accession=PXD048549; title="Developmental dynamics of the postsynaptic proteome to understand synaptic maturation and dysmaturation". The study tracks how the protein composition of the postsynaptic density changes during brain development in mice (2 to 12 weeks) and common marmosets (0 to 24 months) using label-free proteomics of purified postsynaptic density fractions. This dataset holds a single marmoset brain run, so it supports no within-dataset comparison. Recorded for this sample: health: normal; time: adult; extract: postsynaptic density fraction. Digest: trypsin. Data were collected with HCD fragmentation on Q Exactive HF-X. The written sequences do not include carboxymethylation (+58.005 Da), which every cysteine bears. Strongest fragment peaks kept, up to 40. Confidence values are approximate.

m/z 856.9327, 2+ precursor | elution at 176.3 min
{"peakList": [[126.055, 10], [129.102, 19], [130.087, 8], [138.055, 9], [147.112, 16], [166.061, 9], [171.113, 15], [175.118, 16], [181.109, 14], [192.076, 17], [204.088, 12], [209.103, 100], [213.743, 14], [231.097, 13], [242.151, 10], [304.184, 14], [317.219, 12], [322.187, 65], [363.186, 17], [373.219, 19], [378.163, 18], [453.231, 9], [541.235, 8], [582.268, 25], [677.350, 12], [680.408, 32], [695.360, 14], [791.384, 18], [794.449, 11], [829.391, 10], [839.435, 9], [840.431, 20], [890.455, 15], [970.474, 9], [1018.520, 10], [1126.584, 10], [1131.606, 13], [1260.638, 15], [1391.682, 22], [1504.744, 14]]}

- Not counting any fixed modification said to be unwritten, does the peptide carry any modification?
  Modifications to report: none.

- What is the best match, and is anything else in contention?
  AHLMEIQVNGGTVSEK
Est. probability: 0.99

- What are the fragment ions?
  y1-H2O	129.102
y1-NH3	130.087
y1	147.112
a2	181.109
b2	209.103
int IQ	242.151
b3	322.187
y3	363.186
b4	453.231
b5	582.268
y7	677.350
b6	695.360
y8	791.384
y9	890.455
y10	1018.520
y11	1131.606
y12	1260.638
y13	1391.682

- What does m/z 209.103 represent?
  The peak at m/z 209.103 is b2: the first 2 residues (AH), charge 1+.